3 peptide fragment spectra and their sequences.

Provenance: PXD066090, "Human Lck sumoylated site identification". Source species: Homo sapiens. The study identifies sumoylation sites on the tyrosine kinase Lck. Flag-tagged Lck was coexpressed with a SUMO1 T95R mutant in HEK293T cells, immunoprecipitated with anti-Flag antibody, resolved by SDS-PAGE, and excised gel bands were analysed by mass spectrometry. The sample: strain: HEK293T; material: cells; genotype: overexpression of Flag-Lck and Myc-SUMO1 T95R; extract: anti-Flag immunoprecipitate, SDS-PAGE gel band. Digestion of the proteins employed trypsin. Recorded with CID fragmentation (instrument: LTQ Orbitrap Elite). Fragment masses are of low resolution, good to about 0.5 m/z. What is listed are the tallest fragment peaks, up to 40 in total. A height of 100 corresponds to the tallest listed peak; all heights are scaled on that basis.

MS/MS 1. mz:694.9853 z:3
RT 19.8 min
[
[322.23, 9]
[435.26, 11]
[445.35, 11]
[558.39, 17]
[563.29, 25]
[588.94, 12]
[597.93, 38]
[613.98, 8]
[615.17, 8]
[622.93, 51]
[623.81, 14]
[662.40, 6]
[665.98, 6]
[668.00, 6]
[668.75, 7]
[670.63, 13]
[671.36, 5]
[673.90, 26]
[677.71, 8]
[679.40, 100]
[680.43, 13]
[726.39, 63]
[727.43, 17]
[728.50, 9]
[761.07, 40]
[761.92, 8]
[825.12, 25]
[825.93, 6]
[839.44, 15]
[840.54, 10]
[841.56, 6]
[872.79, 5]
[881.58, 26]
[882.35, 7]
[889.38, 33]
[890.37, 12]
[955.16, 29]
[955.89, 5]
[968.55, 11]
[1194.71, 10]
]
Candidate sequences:
1. M[Oxidation]VRPDNC[Carbamidomethyl]PEELYQLM[Oxidation]R [99%]
Peak annotations: 322.23 y2+ | 435.26 y3+ | 445.35 b7++ | 558.39 b9++ | 563.29 y4+ | 588.94 y9-H2O++ | 597.93 y9++ | 613.98 b10-H2O++ | 615.17 b5+ | 622.93 b10++ | 668.75 y10-H2O++ | 677.71 y10++ | 679.40 b11++ | 726.39 y5+ | 727.43 y5+ isotope | 761.07 b12++ | 825.12 b13++ | 839.44 y6+ | 840.54 y6+ isotope | 881.58 b14++ | 889.38 b7+ | 890.37 b7+ isotope | 955.16 b15++ | 968.55 y7+ | 1194.71 y9+

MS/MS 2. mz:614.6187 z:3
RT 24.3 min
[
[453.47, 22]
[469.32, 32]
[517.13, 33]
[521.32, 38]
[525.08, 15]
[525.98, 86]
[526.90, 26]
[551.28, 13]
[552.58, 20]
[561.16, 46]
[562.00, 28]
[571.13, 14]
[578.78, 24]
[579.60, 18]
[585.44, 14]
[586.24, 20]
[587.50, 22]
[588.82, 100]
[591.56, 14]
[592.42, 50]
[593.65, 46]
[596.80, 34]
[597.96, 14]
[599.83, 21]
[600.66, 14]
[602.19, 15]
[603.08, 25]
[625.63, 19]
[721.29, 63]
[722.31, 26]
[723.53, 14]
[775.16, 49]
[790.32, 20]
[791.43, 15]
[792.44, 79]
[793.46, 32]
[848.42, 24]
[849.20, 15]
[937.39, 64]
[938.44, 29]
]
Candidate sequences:
1. QGSM[Oxidation]SPDAFLAEANLM[Oxidation]K [90%]
Peak annotations: 453.47 y8++ | 469.32 b9++ | 521.32 y4+ | 525.98 b10++ | 561.16 b11++ | 586.24 b6-H2O+ | 592.42 y5+ | 721.29 y6+ | 722.31 y6+ isotope | 775.16 b15++ | 790.32 b8+ | 792.44 y7+ | 793.46 y7+ isotope | 848.42 b16++ or y16-H2O++ | 937.39 b9+ | 938.44 b9+ isotope

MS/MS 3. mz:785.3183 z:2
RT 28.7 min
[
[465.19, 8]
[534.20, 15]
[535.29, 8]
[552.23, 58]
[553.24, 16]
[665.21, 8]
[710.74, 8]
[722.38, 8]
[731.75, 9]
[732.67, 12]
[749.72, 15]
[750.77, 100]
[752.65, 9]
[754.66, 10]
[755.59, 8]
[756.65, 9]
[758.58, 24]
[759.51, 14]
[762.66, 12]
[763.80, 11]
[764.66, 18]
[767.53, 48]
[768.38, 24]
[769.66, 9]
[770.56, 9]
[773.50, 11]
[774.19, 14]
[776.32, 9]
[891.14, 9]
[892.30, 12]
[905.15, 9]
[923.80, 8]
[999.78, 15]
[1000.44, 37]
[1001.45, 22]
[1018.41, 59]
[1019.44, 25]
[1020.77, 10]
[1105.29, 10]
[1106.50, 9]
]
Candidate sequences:
1. GYEDSMEFPDHSR [90%]
Peak annotations: 465.19 b4+ | 534.20 b5-H2O+ | 552.23 b5+ | 553.24 b5+ isotope | 665.21 b6-H2O+ | 758.58 y6+ | 759.51 y6+ isotope | 776.32 precursor-H2O++ | 1018.41 y8+ | 1019.44 y8+ isotope | 1105.29 y9+